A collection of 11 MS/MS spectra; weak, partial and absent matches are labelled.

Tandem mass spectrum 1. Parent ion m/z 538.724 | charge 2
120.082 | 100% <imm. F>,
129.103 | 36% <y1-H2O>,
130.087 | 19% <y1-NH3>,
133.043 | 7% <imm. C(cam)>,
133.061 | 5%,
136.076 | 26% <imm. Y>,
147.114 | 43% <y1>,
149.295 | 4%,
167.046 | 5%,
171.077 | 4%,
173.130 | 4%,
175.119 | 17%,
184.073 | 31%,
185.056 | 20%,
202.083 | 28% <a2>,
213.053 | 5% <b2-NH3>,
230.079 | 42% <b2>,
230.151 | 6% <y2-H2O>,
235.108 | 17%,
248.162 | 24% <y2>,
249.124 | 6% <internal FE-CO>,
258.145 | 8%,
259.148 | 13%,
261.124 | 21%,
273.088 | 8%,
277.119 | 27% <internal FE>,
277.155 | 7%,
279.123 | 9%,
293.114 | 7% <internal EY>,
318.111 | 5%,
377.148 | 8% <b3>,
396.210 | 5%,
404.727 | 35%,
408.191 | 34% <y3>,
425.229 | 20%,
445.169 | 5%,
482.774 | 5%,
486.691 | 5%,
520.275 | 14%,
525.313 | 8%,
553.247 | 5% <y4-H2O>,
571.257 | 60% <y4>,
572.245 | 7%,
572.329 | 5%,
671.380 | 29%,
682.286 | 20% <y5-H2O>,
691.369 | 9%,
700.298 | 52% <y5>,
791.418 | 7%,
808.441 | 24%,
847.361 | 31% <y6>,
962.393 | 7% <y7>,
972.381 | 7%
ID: NDFEYC[Carbamidomethyl]TK
Confidence in the match: firm, 99%
Theoretical neutral mass: 1075.4281 Da; Backbone bonds with an ion: 7 of 7; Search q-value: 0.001; Cleavage: one end was not made by the enzyme

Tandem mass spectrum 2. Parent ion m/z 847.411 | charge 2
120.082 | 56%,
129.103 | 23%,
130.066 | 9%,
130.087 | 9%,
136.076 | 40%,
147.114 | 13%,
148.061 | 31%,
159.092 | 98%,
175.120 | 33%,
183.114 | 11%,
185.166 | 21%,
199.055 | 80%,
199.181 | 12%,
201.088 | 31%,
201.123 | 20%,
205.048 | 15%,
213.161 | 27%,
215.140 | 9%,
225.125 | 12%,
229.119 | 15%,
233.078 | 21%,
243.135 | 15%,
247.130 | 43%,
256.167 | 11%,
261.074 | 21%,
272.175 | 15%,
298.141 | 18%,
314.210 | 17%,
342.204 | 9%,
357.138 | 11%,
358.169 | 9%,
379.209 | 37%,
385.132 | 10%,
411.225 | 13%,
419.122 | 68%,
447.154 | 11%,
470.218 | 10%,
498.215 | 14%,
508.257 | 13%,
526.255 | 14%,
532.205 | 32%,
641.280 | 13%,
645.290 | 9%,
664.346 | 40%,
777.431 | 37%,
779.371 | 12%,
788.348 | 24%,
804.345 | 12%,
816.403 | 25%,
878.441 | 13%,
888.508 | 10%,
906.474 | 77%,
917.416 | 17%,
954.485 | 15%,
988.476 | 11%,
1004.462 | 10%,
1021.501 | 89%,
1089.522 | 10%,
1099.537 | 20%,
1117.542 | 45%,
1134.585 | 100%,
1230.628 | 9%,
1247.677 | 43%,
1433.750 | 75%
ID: unidentified

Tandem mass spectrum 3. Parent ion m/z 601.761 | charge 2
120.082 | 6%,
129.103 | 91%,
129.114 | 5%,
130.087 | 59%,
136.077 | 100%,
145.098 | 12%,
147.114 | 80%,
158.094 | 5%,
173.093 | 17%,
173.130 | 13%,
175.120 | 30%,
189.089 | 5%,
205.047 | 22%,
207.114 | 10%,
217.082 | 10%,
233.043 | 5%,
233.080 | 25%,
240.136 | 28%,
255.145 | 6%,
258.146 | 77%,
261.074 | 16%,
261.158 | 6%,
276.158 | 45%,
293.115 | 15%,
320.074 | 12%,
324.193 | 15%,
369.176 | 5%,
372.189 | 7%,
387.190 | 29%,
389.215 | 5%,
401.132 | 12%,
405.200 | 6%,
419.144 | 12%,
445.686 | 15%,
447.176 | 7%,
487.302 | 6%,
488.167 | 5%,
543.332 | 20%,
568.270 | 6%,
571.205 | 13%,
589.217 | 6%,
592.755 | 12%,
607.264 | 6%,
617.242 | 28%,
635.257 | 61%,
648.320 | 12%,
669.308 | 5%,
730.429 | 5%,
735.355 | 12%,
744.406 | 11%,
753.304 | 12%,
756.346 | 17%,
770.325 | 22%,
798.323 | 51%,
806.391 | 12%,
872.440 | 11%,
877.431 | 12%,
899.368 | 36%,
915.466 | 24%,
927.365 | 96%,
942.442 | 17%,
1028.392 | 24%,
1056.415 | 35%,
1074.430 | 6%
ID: no reliable match

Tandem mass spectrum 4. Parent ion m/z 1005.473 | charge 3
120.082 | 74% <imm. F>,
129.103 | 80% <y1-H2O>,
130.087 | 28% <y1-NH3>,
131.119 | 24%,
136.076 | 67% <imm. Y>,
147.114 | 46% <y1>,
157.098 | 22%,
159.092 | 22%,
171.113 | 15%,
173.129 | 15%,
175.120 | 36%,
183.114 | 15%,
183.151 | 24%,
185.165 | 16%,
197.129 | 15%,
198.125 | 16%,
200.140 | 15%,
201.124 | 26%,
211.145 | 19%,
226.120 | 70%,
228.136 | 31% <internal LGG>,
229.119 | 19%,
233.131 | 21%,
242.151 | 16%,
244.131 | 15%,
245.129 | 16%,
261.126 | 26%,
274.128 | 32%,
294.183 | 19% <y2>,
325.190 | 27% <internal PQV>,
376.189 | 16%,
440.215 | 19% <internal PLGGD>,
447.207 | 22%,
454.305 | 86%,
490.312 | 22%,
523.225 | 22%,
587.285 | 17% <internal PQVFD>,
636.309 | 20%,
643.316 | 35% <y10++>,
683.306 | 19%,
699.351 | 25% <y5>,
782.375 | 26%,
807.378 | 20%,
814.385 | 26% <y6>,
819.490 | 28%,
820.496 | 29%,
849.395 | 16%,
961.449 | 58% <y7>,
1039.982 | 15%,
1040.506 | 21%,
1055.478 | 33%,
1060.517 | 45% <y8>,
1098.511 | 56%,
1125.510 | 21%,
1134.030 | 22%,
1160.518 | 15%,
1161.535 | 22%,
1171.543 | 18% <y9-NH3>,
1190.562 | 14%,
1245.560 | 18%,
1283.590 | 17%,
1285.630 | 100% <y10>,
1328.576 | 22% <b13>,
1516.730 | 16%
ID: LC[Carbamidomethyl]PLGGDENVTGDLDATPQVFDNQYFK picked at isotope +1
Confidence in the match: good, 90%
Theoretical neutral mass: 3012.3811 Da; Backbone bonds with an ion: 8 of 26; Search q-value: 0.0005

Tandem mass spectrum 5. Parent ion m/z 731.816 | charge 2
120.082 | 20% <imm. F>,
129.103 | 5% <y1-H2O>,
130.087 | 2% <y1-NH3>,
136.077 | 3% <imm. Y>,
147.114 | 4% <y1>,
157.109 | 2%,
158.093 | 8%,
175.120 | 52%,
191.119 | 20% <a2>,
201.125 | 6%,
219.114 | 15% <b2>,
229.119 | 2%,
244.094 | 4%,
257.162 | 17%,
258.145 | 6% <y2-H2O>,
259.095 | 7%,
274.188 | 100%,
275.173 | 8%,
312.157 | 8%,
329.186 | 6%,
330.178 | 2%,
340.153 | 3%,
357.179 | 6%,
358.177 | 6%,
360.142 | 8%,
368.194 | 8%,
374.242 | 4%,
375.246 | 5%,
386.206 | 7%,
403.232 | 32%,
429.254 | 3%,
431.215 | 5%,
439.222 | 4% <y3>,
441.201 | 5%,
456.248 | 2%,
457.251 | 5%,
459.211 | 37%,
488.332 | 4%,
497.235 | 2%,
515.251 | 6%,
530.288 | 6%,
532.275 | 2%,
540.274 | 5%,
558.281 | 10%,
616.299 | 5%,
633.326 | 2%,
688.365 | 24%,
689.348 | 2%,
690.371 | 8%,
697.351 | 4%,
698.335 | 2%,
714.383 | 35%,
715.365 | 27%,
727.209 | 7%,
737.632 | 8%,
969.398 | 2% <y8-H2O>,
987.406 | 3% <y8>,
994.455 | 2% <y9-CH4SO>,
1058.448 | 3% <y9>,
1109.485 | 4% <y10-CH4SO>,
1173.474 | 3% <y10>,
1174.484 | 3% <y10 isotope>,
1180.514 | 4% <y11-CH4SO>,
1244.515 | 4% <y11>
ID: AFADAS[Formyl]M[Oxidation]NTAYEK
Confidence in the match: speculative, 30%
Alternatives: AFADASM[Oxidation]NT[Formyl]AYEK (speculative, 10%)

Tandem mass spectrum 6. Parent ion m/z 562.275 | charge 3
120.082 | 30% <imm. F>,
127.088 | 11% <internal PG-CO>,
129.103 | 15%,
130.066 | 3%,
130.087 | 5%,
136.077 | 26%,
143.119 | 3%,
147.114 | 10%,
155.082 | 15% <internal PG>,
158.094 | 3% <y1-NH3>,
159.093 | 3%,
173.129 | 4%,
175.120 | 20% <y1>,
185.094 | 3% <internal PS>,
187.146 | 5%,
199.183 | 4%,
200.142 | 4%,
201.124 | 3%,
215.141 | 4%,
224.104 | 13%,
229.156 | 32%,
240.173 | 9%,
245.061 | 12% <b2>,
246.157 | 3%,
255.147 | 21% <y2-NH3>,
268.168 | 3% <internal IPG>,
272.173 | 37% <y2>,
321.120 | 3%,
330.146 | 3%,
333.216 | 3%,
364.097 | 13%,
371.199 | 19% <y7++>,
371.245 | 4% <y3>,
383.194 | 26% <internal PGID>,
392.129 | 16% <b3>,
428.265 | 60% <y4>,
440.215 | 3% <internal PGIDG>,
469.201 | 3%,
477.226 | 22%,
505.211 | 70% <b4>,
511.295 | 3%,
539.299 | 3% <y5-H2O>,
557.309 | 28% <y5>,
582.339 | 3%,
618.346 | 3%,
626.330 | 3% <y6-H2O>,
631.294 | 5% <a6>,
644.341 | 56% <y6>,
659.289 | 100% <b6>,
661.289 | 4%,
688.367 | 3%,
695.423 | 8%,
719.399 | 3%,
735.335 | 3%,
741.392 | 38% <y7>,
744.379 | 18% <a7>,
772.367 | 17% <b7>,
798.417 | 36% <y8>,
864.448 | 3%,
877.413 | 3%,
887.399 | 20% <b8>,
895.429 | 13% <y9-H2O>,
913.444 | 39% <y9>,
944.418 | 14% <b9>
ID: M[Oxidation]D[Dehydrated]FIPGIDGPSEGVPR
Confidence in the match: good, 90%
Theoretical neutral mass: 1683.7927 Da; Backbone bonds with an ion: 13 of 15; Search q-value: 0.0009

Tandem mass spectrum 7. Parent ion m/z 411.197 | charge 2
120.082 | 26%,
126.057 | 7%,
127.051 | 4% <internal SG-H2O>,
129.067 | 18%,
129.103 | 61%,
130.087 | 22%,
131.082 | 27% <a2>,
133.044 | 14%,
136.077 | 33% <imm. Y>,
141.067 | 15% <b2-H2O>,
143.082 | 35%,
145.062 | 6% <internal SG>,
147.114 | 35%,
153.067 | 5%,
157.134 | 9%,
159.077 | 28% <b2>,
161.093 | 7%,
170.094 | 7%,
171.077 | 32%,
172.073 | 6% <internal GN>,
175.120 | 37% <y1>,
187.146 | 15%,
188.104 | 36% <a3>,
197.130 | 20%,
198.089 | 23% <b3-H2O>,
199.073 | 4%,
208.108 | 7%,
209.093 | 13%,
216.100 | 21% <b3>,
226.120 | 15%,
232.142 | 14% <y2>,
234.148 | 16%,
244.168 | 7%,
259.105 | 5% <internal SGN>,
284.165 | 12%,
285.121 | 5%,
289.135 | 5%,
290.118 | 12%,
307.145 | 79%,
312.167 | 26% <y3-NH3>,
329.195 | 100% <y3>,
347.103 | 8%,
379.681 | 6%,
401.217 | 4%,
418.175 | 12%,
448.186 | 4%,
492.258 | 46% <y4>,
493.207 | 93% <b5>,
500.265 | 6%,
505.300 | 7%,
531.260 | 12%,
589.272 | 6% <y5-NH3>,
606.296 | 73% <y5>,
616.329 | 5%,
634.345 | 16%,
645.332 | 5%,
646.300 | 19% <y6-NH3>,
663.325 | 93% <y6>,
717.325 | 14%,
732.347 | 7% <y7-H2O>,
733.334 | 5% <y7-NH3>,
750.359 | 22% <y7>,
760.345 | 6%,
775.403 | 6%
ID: ASGNYPGR
Confidence in the match: good, 90%
Theoretical neutral mass: 820.3828 Da; Backbone bonds with an ion: 7 of 7; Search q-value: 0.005

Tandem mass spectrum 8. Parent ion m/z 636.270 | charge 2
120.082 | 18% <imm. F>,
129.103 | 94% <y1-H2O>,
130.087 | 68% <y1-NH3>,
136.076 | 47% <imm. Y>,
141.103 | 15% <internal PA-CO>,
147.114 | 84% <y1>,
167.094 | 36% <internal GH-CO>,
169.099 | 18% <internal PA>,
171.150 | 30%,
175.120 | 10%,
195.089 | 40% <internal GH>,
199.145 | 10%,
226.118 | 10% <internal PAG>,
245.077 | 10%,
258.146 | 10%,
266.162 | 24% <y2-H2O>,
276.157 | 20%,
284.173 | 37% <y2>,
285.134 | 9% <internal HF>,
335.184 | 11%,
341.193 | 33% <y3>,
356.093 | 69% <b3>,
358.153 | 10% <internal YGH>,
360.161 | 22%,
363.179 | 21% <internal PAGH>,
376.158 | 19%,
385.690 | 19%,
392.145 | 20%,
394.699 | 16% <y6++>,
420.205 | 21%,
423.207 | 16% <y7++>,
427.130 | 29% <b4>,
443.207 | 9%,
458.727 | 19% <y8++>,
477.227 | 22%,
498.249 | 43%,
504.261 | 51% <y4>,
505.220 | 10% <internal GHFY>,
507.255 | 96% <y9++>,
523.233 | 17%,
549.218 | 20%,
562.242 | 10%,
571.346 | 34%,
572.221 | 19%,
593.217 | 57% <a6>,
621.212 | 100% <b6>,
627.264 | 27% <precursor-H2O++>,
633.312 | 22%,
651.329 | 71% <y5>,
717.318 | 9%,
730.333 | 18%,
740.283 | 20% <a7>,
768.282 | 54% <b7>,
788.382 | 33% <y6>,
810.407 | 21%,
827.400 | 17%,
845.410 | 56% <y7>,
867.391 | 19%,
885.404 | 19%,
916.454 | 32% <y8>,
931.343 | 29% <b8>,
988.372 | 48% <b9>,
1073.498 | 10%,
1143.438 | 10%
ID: C[Pyro-carbamidomethyl]DPAGHFYGHK
Confidence in the match: fair, 75%

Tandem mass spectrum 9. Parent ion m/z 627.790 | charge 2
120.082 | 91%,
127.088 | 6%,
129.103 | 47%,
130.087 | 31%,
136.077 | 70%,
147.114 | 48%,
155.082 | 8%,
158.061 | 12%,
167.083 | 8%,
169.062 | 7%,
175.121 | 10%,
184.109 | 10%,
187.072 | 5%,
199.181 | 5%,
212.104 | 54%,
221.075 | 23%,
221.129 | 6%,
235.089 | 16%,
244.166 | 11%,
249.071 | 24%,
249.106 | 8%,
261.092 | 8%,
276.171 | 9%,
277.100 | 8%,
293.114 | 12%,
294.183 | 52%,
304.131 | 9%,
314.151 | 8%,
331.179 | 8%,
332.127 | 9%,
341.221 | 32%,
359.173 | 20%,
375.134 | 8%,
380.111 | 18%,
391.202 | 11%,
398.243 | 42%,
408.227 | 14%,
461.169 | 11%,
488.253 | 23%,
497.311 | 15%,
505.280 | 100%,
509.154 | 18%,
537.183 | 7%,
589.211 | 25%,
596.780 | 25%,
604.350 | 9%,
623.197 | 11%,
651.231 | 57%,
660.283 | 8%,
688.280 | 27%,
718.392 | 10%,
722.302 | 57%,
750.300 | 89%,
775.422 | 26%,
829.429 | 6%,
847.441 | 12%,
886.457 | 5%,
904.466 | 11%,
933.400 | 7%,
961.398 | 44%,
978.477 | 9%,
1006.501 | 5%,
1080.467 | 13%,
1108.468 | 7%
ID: none found

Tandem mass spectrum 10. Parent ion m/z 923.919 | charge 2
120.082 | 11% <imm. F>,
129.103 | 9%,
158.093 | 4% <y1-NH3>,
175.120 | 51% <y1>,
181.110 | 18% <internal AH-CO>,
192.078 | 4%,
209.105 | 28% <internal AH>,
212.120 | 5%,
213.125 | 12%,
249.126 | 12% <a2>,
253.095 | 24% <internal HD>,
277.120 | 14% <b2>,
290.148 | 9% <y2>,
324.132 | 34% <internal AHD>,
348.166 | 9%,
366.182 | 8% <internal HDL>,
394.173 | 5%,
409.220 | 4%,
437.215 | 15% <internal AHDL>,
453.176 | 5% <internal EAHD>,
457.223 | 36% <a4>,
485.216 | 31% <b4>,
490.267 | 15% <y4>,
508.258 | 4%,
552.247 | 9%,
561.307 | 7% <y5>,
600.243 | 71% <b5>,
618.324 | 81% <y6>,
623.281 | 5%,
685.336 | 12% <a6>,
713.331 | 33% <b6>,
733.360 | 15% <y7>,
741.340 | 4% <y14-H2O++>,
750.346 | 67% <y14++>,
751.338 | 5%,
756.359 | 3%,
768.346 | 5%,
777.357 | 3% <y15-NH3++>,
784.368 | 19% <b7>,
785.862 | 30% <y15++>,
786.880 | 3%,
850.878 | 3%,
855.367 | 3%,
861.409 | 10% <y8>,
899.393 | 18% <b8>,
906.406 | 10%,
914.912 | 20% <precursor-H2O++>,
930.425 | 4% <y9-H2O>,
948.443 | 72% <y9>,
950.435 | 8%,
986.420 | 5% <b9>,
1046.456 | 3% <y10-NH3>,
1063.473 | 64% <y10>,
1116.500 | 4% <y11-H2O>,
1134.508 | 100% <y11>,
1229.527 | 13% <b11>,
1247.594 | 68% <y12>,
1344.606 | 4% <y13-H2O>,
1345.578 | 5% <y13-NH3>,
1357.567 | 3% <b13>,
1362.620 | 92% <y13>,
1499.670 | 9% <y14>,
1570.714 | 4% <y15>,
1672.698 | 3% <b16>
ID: FEAHDLADSQDGASIDR
Confidence in the match: firm, 99%
Theoretical neutral mass: 1845.8129 Da; Backbone bonds with an ion: 14 of 16; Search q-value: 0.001; Cleavage: one end was not made by the enzyme

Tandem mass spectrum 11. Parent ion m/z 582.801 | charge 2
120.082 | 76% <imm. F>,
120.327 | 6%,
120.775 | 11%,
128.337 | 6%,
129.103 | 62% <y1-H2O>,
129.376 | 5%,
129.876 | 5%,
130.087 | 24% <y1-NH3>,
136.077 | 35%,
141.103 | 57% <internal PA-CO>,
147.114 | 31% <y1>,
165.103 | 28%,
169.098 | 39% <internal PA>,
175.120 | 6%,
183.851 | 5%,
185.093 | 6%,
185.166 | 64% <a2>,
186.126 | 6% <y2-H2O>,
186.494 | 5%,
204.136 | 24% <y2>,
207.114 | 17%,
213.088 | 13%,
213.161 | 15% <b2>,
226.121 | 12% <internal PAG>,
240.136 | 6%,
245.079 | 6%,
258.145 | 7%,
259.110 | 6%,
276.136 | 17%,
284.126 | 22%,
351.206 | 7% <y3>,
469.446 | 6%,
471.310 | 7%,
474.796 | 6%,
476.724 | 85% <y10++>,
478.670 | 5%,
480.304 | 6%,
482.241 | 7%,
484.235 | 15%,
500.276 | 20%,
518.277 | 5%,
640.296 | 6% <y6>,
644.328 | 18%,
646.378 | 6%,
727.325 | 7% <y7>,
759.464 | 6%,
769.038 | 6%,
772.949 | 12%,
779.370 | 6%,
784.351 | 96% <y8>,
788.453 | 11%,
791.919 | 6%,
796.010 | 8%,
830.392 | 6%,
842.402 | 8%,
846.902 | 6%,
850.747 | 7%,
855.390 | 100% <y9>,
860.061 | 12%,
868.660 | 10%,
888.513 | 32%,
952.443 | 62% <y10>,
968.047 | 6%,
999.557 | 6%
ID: VIPAGSS[Formyl]SSFGK
Confidence in the match: speculative, 30%
Alternatives: VIPAGSSS[Formyl]SFGK (speculative, 30%); VIPAGSSSS[Formyl]FGK (speculative, 30%)

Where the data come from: The origin of the sample is Arabidopsis thaliana. Proteins were proteolysed with trypsin. Mass spectrometer: Q Exactive.